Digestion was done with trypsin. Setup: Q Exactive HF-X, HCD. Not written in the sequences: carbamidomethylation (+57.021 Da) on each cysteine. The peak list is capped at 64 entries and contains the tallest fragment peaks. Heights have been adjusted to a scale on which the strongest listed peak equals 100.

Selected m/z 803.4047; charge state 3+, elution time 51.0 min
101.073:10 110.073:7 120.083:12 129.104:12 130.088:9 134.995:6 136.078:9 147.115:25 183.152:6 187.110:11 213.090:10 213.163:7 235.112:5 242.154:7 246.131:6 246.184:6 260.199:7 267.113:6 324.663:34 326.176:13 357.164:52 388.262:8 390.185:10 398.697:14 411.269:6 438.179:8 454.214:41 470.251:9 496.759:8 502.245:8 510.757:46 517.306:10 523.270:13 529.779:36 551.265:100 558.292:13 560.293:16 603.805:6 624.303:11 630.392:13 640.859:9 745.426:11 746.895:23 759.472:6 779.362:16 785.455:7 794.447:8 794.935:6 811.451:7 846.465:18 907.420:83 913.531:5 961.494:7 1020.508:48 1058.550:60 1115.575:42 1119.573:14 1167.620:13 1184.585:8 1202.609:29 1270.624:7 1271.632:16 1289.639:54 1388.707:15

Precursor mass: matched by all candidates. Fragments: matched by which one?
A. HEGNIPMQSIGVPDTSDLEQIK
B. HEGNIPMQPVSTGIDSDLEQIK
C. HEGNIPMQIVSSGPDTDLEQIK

Choice C, HEGNIPMQIVSSGPDTDLEQIK.

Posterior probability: 90%
Annotation:
- 147.115: y1+
- 260.199: y2+
- 388.262: y3+
- 517.306: y4+
- 630.392: y5+
- 745.426: y6+
- 846.465: y7+
- 961.494: y8+
- 1058.550: y9+
- 529.779: y9++
- 1115.575: y10+
- 558.292: y10++
- 1202.609: y11+
- 1289.639: y12+
- 1388.707: y13+
- 267.113: b2+
- 438.179: b4+
- 551.265: b5+
- 324.663: b6++
- 779.362: b7+
- 390.185: b7++
- 907.420: b8+
- 454.214: b8++
- 1020.508: b9+
- 510.757: b9++
- 1119.573: b10+
- 560.293: b10++
- 603.805: b11++
- 129.104: y1-H2O+
- 130.088: y1-NH3+
- 1184.585: y11-H2O+
- 1271.632: y12-H2O+
- 502.245: b9-NH3++
- 523.270: a5+
- 187.110: int(VS)
- 213.090: int(PD)
- 213.163: int(IV)
- 242.154: int(QI)
- 357.164: int(PMQ)
- 470.251: int(IPMQ)
- 101.073: Imm-Q
- 110.073: Imm-H